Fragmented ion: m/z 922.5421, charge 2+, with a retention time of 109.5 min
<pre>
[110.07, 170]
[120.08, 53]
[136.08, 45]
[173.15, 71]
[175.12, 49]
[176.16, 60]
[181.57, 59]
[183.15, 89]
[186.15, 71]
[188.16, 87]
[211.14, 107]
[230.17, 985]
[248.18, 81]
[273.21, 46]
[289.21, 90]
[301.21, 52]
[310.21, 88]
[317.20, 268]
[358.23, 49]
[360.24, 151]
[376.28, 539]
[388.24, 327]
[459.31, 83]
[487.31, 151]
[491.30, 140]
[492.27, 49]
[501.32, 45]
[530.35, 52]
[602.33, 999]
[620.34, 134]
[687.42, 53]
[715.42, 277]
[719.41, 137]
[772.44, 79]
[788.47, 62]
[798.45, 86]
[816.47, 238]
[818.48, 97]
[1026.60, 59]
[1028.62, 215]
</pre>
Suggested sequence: (+229.16)-SAVDLTPIVVEDK(+229.16)
Reliability: 0.99
Mods: a TMT 6/10/11-plex tag on the N-terminus and a TMT 6/10/11-plex tag on K13
Monoisotopic mass: 1843.0708 Da
Matched intensity: 83%
Bonds covered: 11 of 12
Organism: Mus musculus
Observed mass: 1843.070 Da
Stretches of unproven order: P7-I8
Fragment matches:
183.15 → internal PI-CO
211.14 → internal PI
230.17 → intact tag
289.21 → a1
310.21 → internal PIV
317.20 → b1
360.24 → a2
376.28 → y1
388.24 → b2
459.31 → a3
487.31 → b3
491.30 → y2
602.33 → b4
620.34 → y3
687.42 → a5
715.42 → b5
719.41 → y4
788.47 → a6
798.45 → b6-H2O
816.47 → b6
818.48 → y5
1026.60 → b8
1028.62 → y7

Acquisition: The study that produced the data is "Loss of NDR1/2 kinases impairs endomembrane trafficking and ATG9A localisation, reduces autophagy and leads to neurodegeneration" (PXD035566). Biological source: Mus musculus. Hippocampus lysis, trypsin digestion, TMT 10-plex labelling, pooling, C18 cleanup, sequential TiO2/Fe-NTA phosphoenrichment (flow-through for total proteome), high-pH reversed-phase fractionation; DDA on Orbitrap Eclipse with HCD MS2 or SPS MS3. Experimental condition: strain: C57BL/6J background; material: hippocampus; time: postnatal day 20; extract: total proteome (phospho-enrichment flow-through), high-pH reversed-phase fraction; tmt mix: 5 control and 5 Ndr1/2 double knockout hippocampi; fraction: high-pH fraction 4. Cleaved with trypsin. Recorded with HCD fragmentation (instrument: Orbitrap Eclipse).